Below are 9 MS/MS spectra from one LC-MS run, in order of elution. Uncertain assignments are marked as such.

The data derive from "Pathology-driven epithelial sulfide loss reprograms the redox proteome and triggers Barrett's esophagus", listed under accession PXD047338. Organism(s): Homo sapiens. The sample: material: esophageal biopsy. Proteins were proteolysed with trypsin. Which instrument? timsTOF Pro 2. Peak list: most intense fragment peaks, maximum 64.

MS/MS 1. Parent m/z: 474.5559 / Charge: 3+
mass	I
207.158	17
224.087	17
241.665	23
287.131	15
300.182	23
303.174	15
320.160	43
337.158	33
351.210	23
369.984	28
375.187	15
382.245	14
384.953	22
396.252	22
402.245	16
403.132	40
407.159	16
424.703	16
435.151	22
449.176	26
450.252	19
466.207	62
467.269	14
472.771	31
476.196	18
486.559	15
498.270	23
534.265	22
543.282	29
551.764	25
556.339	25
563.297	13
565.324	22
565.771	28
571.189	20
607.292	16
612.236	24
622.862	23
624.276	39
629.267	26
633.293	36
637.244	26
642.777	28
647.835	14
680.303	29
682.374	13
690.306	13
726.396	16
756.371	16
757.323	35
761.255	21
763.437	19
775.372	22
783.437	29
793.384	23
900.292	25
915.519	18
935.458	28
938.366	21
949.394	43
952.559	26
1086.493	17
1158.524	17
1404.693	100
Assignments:
303.174	y2 +QR
466.207	y3 +M[+31.9898]
629.267	y4 +Y
757.323	y5 +Q
337.158	b3 +QAH
450.252	b4 +L
793.384	b7 +TNQ
624.276	b10 2+ +YM[+31.9898]Q
449.176	y3-NH3
612.236	y4-NH3
534.265	b5-NH3
775.372	b7-H2O
Putative peptide: QAHLTNQYM[+31.9898]QR 0.90
Modifications: dioxidation on M9; Molecular formula: C58H92N20O20S; Explained intensity: 22%; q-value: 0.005; Source protein: Polyadenylate-binding protein 1 (PABPC1, P11940); Species: Homo sapiens

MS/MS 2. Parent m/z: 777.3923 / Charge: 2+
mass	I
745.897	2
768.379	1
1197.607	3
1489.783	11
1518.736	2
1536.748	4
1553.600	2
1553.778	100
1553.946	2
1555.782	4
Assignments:
768.379	p-H2O 2+
1553.778	p
Putative peptide: KEVSTNTAM[+15.9949]IQTSK 0.30

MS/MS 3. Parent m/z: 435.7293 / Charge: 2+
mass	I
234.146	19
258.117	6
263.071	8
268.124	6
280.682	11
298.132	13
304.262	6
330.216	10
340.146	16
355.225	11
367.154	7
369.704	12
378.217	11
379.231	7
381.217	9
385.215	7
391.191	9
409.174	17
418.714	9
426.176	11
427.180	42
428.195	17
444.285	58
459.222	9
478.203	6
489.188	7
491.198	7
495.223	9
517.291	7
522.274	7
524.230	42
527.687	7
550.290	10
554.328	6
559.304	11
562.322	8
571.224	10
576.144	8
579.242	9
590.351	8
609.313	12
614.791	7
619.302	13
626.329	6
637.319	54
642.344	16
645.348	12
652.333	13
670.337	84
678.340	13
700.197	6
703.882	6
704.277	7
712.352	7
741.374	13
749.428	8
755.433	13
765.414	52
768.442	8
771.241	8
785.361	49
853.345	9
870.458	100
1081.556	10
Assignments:
234.146	y2 +SK
444.285	y4 +PI
559.304	y5 +D
642.344	y6 +T[-18.0106]
755.433	y7 +L
378.217	y7 2+
427.180	b4
524.230	b5 +P
637.319	b6 +I
369.704	y7-NH3 2+
409.174	b4-H2O
619.302	b6-H2O
870.458	p
Putative peptide: DLT[-18.0106]DPISK 0.80; else DLTD[-18.0106]PISK 0.05
Same sequence; the site is what is uncertain.
Source protein: Envoplakin (EVPL, Q92817); Species: Homo sapiens

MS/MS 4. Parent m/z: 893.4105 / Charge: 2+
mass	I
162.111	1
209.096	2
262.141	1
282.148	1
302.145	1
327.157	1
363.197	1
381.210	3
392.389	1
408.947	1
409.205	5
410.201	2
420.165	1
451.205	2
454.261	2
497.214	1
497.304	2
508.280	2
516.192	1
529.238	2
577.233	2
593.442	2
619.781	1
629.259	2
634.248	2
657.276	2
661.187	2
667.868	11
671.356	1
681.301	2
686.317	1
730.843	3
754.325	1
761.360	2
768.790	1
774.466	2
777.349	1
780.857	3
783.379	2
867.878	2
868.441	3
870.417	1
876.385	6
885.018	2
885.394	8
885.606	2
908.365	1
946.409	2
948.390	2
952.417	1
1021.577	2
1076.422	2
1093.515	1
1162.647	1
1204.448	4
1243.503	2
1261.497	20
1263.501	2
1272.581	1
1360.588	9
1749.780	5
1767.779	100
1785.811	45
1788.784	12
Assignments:
629.259	y5
946.409	y7 +W[+31.9898]V
1360.588	y11
780.857	y13 2+ +TV
1272.581	b11
497.214	y4-NH3
1243.503	y10-H2O
209.096	b2-NH3
409.205	b4-NH3
508.280	b5-NH3
754.325	b13-NH3 2+
1785.811	p
Putative peptide: QPTVVGEEW[+31.9898]VDDHSR 0.40

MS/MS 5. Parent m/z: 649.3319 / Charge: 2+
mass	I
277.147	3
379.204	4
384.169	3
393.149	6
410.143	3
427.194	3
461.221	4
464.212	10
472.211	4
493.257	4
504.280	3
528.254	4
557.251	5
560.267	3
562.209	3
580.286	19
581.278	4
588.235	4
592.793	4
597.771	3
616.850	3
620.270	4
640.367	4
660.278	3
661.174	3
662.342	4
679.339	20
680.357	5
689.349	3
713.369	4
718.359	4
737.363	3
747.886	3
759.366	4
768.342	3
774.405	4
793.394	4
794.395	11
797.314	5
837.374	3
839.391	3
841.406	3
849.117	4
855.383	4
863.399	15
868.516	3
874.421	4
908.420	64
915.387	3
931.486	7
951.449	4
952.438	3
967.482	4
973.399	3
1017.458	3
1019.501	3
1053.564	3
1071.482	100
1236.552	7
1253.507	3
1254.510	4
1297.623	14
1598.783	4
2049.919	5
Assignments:
379.204	y3 +FGR
493.257	y4 +N
580.286	y5 +S
679.339	y6 +V
793.394	y7 +N
908.420	y8 +N[+0.9840]
1071.482	y9 +Y
592.793	y10 2+ +L
Putative peptide: LLYN[+0.9840]NVSNFGR 0.80; else LLYNN[+0.9840]VSNFGR 0.20
Same sequence; the site is what is uncertain.
Source protein: Clathrin heavy chain 1 (CLTC, Q00610); Species: Homo sapiens

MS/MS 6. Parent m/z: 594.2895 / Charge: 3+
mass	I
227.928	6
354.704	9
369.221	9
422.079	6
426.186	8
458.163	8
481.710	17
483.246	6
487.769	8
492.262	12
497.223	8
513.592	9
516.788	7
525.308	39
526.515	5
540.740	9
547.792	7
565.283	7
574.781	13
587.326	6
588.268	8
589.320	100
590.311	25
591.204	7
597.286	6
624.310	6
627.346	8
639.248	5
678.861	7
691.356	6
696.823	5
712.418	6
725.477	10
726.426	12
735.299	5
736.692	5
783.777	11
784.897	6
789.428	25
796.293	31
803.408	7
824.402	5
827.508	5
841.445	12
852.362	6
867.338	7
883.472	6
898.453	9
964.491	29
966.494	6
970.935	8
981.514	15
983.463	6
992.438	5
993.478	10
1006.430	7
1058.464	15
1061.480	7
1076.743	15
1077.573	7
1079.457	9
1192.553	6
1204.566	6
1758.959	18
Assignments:
492.262	y4
589.320	y5 +P
789.428	y7 +SL
678.861	y12 2+
565.283	y15 3+ +AS[+79.9663]V
992.438	b9
1079.457	b10 +S
1192.553	b11 +L
525.308	y5-CH4SO
981.514	b10-H3PO4
1061.480	b10-H2O
547.792	b11-H3PO4 2+
588.268	b11-NH3 2+
Putative peptide: SAS[+79.9663]VNKEPVSLPGIM[+15.9949]R 0.20; else S[+79.9663]ASVNKEPVSLPGIM[+15.9949]R 0.20
Same sequence; the site is what is uncertain.

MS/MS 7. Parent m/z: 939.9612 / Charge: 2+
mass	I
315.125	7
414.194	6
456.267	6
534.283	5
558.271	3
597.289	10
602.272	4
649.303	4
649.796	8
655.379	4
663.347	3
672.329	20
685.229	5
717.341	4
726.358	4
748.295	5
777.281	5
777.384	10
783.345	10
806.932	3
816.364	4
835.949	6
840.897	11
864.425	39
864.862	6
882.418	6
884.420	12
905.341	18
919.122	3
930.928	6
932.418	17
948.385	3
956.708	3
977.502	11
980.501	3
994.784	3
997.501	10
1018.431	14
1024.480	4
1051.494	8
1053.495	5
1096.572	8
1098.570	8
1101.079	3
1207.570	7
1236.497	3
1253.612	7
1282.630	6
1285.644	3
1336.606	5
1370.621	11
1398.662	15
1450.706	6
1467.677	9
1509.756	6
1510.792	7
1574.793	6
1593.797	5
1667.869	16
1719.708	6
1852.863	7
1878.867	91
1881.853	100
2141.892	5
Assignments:
597.289	y5
783.345	y7 +GE
882.418	y8 +V
1207.570	y11 +PEV
672.329	b6
997.501	b9 +PEV
1096.572	b10 +V
1282.630	b12 +GE
1509.756	b14 +QV
864.425	y8-H2O
1593.797	b15-NH3
Putative peptide: LVPNM[+15.9949]TPEVVGEQVTSY 0.65

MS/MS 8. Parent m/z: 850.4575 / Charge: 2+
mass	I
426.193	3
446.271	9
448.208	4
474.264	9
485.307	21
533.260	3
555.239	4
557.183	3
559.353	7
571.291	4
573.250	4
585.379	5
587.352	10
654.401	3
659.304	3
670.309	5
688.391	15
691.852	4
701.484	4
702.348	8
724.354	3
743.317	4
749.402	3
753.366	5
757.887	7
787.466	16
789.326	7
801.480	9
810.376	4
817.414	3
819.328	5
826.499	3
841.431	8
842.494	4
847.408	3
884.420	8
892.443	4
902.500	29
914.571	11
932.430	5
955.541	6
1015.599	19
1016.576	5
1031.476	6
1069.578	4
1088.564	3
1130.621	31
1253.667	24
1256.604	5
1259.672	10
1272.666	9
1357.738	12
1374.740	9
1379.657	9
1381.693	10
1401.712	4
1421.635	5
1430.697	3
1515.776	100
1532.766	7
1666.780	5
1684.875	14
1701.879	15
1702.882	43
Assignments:
485.307	y4
826.499	y7 +EIV
955.541	y8 +E
1069.578	y9 +N
1515.776	y12 +PFW[+15.9949]
819.328	internal-PFW[+15.9949]NEE
Putative peptide: ALPFW[+15.9949]NEEIVPQIK 0.35

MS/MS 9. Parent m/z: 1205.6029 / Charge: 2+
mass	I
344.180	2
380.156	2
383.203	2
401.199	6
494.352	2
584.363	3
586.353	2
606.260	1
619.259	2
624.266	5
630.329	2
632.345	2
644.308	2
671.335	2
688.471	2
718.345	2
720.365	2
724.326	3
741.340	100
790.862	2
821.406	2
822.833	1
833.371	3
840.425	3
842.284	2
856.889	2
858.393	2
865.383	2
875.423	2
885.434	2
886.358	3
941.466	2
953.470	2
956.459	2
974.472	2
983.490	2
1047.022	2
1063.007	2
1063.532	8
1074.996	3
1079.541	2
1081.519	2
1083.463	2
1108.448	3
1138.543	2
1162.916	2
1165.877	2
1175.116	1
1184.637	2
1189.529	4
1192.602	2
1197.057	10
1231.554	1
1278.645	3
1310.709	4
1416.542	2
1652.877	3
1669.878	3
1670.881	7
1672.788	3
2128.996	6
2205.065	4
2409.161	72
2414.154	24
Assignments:
344.180	y3 +PEV
401.199	y4 +G
741.340	y8
840.425	y9 +V
1310.709	b12
1669.878	b15 +M[+15.9949]LV
1079.541	b10-NH3
1192.602	b11-NH3
1652.877	b15-NH3
Putative peptide: LDQILLN[+0.9840]GNNITM[+15.9949]LVPGGEGPEV 0.45; else LDQILLNGN[+0.9840]NITM[+15.9949]LVPGGEGPEV 0.05
Same sequence; the site is what is uncertain.